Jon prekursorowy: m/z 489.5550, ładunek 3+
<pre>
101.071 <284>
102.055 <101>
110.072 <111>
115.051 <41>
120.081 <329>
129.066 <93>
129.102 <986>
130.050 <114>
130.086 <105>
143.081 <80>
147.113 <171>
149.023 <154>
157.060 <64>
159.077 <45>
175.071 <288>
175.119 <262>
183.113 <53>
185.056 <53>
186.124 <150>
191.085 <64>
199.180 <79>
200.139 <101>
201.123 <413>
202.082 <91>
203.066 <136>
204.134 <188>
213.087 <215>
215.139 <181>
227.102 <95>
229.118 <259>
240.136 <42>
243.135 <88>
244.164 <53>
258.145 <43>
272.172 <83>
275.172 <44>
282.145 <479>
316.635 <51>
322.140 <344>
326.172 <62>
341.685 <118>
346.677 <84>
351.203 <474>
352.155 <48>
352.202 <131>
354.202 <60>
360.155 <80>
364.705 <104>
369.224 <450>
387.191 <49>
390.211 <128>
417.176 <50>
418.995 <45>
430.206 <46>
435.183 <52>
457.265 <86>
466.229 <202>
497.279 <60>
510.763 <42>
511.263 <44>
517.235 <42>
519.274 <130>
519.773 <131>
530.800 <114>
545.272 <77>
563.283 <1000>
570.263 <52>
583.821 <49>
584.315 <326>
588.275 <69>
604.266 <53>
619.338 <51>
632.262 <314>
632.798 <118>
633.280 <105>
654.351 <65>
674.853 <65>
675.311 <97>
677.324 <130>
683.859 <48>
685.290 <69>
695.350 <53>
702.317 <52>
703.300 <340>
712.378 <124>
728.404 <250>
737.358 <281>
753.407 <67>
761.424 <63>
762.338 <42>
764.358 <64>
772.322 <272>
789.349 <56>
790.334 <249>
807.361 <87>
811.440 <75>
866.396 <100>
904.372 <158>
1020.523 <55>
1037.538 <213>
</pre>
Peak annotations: y1+ +K = 147.113 | y2+ +G = 204.134 | y3+ +F = 351.203 | y4+ +D = 466.229 | y5+ +P = 563.283 | y5++ = 282.145 | y6+ +N = 677.324 | y7+ +S = 764.358 | y12++ = 632.798 | b2+ +DS = 203.066 | b6+ = 632.262 | b6++ = 316.635 | b7+ +A = 703.300 | b7++ = 352.155 | b8+ +S = 790.334 | b9+ +N = 904.372 | y1-H2O+ = 129.102 | y1-NH3+ = 130.086 | y2-H2O+ = 186.124 | y5-H2O+ = 545.272 | b2-H2O+ = 185.056 | b7-H2O+ = 685.290 | b8-H2O+ = 772.322 | a2+ = 175.071 | a6+ = 604.266 | a8+ = 762.338 | internal PDF = 360.155 | internal PDFG = 417.176 | internal SRGE = 430.206 | immonium E = 102.055 | immonium F = 120.081
Call: DSSRGEASNPDFGK (prob. 99%)
Mods: none; Chemical formula: C59H91N19O25; Theoretical neutral mass: 1465.6433 Da; Precursor error: -0.1 ppm; Intensity explained: 47%; Backbone bonds with an ion: 9 of 13; From protein: Solute carrier organic anion transporter family member 4A1 (SLCO4A1, Q96BD0); Protein's organism: Homo sapiens; Observed mass: 1465.643 Da
Further peaks fit a co-eluting peptide: VEAKPEVQSQPPR/3 at m/z 488.93, with y1+ = 175.119 | b2+ = 229.118 | y2+ = 272.172 | y3+ = 369.224 | y4+ = 497.279 | y5+ = 584.315 | y6+ = 712.378 | y7+ = 811.440 | y9+ = 1037.538

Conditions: Species listed for the study: Homo sapiens and Mus musculus. enzyme=trypsin. The measurements were made on Q Exactive.